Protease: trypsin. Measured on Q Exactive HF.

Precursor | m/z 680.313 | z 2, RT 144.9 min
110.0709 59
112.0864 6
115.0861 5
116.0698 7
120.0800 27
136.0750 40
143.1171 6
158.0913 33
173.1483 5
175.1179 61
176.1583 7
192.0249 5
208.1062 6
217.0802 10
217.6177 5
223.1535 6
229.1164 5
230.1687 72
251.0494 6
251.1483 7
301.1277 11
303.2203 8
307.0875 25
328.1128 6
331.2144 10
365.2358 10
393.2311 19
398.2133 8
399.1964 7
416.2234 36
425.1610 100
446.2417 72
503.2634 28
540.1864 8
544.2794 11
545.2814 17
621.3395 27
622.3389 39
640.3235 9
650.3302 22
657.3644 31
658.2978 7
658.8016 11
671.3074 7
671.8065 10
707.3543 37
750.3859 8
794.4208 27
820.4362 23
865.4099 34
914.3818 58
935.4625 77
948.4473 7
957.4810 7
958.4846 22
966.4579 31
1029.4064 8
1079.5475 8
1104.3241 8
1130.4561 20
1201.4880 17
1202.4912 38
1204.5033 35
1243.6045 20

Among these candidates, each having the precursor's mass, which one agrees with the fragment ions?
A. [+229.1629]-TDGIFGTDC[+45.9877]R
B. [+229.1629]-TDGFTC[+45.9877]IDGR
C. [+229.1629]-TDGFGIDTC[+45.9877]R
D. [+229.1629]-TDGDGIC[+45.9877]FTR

Option C: [+229.1629]-TDGFGIDTC[+45.9877]R. Matching b and y ions: 8 for A, 7 for B, 12 for C and 6 for D.

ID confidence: firm, 99%
Ion assignments:
m/z 425.1610: y3
m/z 935.4625: b7
m/z 230.1687: whole tag
m/z 446.2417: b2
m/z 175.1179: y1
m/z 914.3818: y8
m/z 622.3389: a4
m/z 707.3543: b5
m/z 158.0913: y1-NH3
m/z 503.2634: b3
m/z 120.0800: imm F
m/z 307.0875: y2-NH3
m/z 820.4362: b6
m/z 650.3302: b4
m/z 671.8065: parent-H2O(2+) M+1
m/z 217.0802: internal DT
m/z 331.2144: b1
m/z 303.2203: a1
m/z 1029.4064: y9
m/z 540.1864: y4
m/z 671.3074: parent-H2O(2+)
m/z 112.0864: imm R-NH3
m/z 251.0494: internal TC[+45.9877]
m/z 229.1164: internal ID
Likely also present: [+229.1629]-YLDEDTIYHLQPSGR (3+), giving y4 416.2234, y5 544.2794, b3 621.3395, y6 657.3644, b4 750.3859, y7 794.4208, b5 865.4099, y8 957.4810, b6 966.4579